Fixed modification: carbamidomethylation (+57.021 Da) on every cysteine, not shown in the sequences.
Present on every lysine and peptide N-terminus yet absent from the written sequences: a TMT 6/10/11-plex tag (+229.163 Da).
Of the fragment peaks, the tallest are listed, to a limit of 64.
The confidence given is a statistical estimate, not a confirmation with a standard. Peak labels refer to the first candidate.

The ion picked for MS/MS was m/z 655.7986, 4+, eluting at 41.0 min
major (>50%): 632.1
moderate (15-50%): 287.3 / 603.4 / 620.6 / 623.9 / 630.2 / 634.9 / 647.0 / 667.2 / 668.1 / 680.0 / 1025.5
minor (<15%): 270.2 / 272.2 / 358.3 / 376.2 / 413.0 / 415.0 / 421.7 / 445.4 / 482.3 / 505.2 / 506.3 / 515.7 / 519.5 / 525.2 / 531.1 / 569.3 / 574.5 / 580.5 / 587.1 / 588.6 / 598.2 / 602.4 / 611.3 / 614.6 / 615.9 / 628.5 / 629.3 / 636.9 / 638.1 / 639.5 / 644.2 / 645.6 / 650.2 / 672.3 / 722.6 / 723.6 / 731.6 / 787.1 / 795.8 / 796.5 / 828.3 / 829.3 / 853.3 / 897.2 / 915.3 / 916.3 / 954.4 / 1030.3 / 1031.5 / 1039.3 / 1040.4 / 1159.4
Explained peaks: y1 +K 376.2, y6++ 519.5, y8++ +PQ 632.1, y8+++ 421.7, y9++ +A 667.2, y9+++ 445.4, y10++ +Q 731.6, y11++ +E 795.8, y11+++ 531.1, y12++ +D 853.3, b2 +CD 505.2, b4 +YC 828.3, b5 +S 915.3, b6 +D 1030.3, b7 +E 1159.4, b8++ +Q 644.2, b9++ +A 680.0, y1-H2O 358.3, b3-H2O 650.2, y13++ or b5-H2O 897.2, b4 iso1 829.3, b5 iso1 916.3, b6 iso1 1031.5
Interpretation: CDYCSDEQAPQHLCNHK, 99%
Error: -0.7 ppm
Share of listed intensity explained: 41%
Backbone bonds with an ion: 9 of 16
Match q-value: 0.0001
Order taken from the database: C1-D2, Y3-C4, P10-Q11, H12-H16

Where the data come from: The specimen is from Mus musculus. Cleavage enzyme: trypsin. The technique used to fragment the peptides was CID. Fragments were measured at unit resolution, so match them within 0.5 m/z.